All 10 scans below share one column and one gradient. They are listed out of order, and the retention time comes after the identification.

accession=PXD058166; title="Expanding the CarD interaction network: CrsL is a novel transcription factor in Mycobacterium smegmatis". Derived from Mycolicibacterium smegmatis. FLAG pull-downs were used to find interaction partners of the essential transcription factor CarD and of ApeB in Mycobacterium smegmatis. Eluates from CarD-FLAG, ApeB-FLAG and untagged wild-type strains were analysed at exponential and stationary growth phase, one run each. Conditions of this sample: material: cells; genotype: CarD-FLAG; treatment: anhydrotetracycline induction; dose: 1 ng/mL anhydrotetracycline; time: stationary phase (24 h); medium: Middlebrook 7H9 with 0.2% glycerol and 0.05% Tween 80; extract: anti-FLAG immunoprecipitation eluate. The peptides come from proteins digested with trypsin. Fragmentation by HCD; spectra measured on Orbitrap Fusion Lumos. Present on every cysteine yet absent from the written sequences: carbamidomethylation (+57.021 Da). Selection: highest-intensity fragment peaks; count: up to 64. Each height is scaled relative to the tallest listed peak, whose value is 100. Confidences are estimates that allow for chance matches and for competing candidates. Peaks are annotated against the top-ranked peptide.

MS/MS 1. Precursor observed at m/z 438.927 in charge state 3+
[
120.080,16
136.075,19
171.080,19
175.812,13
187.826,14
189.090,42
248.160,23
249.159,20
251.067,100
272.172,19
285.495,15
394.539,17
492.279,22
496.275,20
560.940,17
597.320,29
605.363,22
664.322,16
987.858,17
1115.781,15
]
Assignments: [(248.160, "y2 +TK"), (496.275, "y4 +TF"), (597.320, "y5 +T"), (492.279, "b4"), (605.363, "b5 +L"), (120.080, "imm F"), (136.075, "imm Y")]
First choice: SKYILLTTFTK
Match confidence: firm, 99%
Also possible: n/a
tR = 39.6 min

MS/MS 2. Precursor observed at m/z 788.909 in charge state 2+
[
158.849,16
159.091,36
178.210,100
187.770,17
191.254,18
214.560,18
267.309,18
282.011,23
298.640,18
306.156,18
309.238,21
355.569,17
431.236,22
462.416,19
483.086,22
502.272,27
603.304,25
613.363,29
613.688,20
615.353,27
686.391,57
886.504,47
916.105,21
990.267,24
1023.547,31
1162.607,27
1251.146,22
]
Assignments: [(431.236, "y3 +QQR"), (502.272, "y4 +A"), (615.353, "y5 +I"), (686.391, "y6 +A"), (886.504, "y8 +TV"), (1162.607, "y10 +FE"), (159.091, "imm W")]
First choice: DIWFETVAIAQQR
Match confidence: firm, 99%
Also possible: n/a
tR = 63.7 min

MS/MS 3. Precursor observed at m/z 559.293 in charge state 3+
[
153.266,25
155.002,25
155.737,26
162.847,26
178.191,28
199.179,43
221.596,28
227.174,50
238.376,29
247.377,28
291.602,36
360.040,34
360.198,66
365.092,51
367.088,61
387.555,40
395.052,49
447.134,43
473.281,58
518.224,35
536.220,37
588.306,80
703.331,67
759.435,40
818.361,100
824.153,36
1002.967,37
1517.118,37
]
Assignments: [(360.198, "y3 +ANR"), (473.281, "y4 +I"), (588.306, "y5 +D"), (703.331, "y6 +D"), (818.361, "y7 +D"), (227.174, "b2 +II"), (759.435, "b7"), (199.179, "a2")]
First choice: IIFLGSQVDDDIANR
Match confidence: firm, 99%
Also possible: n/a
tR = 52.1 min

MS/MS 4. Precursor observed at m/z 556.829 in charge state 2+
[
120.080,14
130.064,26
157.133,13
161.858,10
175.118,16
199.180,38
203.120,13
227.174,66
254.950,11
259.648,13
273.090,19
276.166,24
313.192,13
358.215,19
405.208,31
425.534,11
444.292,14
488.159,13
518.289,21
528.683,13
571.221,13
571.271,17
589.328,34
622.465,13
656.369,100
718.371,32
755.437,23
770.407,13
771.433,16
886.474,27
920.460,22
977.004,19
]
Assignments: [(175.118, "y1 +R"), (444.292, "y4 +AVV"), (656.369, "y6 +PD"), (755.437, "y7 +V"), (886.474, "y8 +M"), (227.174, "b2 +LL"), (358.215, "b3 +M"), (199.180, "a2")]
First choice: LLMVPDAVVR
Match confidence: firm, 99%
Also possible: n/a
Likely co-fragmented peptide: M(ox)IFKVGDTVVYPHHGAALIEAIETR, charge 5, m/z 557.50; its peaks: y2 276.166, y3 405.208, y4 518.289, y5 589.328, y6 718.371
tR = 47.1 min

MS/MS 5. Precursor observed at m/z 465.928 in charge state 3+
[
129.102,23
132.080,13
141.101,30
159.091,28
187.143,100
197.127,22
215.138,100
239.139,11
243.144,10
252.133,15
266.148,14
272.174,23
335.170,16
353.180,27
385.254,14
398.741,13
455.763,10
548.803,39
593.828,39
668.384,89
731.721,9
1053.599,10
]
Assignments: [(385.254, "y3 +PLR"), (668.384, "y5 +PW"), (398.741, "y6(2+) +K"), (455.763, "y7(2+) +N"), (548.803, "y8(2+) +W"), (272.174, "a2"), (159.091, "imm W")]
First choice: LWWNKPWPLR
Match confidence: firm, 99%
Also possible: n/a
tR = 51.4 min

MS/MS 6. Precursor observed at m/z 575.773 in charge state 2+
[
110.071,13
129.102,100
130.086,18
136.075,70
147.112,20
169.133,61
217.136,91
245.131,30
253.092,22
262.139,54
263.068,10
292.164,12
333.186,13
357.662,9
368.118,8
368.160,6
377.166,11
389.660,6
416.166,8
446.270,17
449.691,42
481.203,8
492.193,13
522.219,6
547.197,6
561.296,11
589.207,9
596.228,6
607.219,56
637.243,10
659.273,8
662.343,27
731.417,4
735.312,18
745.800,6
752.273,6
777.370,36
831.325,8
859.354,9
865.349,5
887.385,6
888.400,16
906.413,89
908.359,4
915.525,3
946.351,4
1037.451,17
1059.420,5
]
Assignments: [(333.186, "y3 +TGR"), (446.270, "y4 +I"), (561.296, "y5 +D"), (662.343, "y6 +T"), (777.370, "y7 +D"), (906.413, "y8 +E"), (1037.451, "y9 +M"), (245.131, "b2 +IM"), (888.400, "y8-H2O"), (217.136, "a2")]
First choice: IMEDTDITGR
Match confidence: firm, 99%
Also possible: n/a
tR = 25.8 min

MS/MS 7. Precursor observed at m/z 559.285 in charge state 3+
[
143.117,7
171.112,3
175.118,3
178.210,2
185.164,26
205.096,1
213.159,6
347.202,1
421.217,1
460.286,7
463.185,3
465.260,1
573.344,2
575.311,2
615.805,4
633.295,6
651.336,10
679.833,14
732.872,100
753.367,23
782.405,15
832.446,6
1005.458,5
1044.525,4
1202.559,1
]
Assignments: [(175.118, "y1 +R"), (573.344, "y4 +ELR"), (465.260, "y7(2+) +QLD"), (615.805, "y10(2+) +DGE"), (679.833, "y12(2+) +GA"), (753.367, "y13(2+) +F"), (171.112, "b2 +AV"), (143.117, "a2")]
First choice: AVFGADGEQLDELRR
Match confidence: firm, 99%
Also possible: n/a
Likely co-fragmented peptide: LVYTRPDGLSDLTAR, charge 3, m/z 559.64; its peaks: b2 213.159, y3 347.202, y4 460.286, y5 575.311, y8 832.446, y10 1044.525
tR = 35.8 min

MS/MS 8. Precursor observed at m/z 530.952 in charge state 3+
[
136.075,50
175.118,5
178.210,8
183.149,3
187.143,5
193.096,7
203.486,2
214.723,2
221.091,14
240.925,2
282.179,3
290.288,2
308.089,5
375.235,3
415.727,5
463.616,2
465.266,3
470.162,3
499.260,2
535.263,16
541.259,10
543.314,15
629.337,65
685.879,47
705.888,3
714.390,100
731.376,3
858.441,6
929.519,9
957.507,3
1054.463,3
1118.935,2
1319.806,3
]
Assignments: [(175.118, "y1 +R"), (375.235, "y3 +LS"), (535.263, "y4 +C"), (929.519, "y8"), (465.266, "y8(2+)"), (543.314, "y9(2+) +R"), (629.337, "y11(2+) +GD"), (685.879, "y12(2+) +L"), (714.390, "y13(2+) +G"), (221.091, "b2 +YG"), (858.441, "b8"), (957.507, "b9 +V"), (193.096, "a2"), (136.075, "imm Y")]
First choice: YGLGDRPVVVCLSR
Match confidence: firm, 99%
Also possible: n/a
tR = 36.9 min

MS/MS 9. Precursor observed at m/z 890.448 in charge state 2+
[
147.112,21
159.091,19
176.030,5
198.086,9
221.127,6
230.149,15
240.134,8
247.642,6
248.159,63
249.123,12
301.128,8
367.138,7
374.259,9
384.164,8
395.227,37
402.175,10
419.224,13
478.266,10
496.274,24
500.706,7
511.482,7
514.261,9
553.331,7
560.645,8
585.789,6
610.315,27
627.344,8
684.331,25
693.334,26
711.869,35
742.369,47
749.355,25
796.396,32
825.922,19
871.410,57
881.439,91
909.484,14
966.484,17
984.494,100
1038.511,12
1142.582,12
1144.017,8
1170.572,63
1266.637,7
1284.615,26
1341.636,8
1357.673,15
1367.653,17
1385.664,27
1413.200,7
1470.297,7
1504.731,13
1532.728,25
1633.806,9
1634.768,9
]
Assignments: [(147.112, "y1 +K"), (248.159, "y2 +T"), (395.227, "y3 +F"), (496.274, "y4 +T"), (610.315, "y5 +N"), (796.396, "y6 +W"), (909.484, "y7 +I"), (1038.511, "y8 +E"), (1266.637, "y10 +LD"), (711.869, "y11(2+) +R"), (825.922, "y13(2+) +LD"), (514.261, "b4"), (627.344, "b5 +L"), (742.369, "b6 +D"), (871.410, "b7 +E"), (984.494, "b8 +I"), (1170.572, "b9 +W"), (585.789, "b9(2+)"), (1284.615, "b10 +N"), (1385.664, "b11 +T"), (693.334, "b11(2+)"), (1532.728, "b12 +F"), (230.149, "y2-H2O"), (478.266, "y4-H2O"), (966.484, "b8-H2O"), (1367.653, "b11-H2O"), (684.331, "b11-H2O(2+)"), (1142.582, "a9"), (1357.673, "a11"), (1504.731, "a12"), (881.439, "prec-H2O(2+)"), (221.127, "internal TF-CO"), (249.123, "internal TF"), (301.128, "internal WN"), (384.164, "internal WNT-H2O"), (402.175, "internal WNT"), (159.091, "imm W")]
First choice: ELDRLDEIWNTFTK
Match confidence: firm, 99%
Also possible: n/a
tR = 62.3 min

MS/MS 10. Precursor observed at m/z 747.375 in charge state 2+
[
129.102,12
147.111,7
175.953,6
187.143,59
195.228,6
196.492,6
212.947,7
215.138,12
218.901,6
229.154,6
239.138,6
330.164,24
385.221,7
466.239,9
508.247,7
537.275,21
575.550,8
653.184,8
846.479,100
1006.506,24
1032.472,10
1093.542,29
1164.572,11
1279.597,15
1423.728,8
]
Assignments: [(466.239, "y4"), (537.275, "y5 +A"), (846.479, "y8 +PIV"), (1006.506, "y9 +C"), (1093.542, "y10 +S"), (1164.572, "y11 +A"), (1279.597, "y12 +D"), (215.138, "b2 +TL"), (330.164, "b3 +D"), (187.143, "a2")]
First choice: TLDASCPIVASFGR
Match confidence: firm, 99%
Also possible: n/a
tR = 46.8 min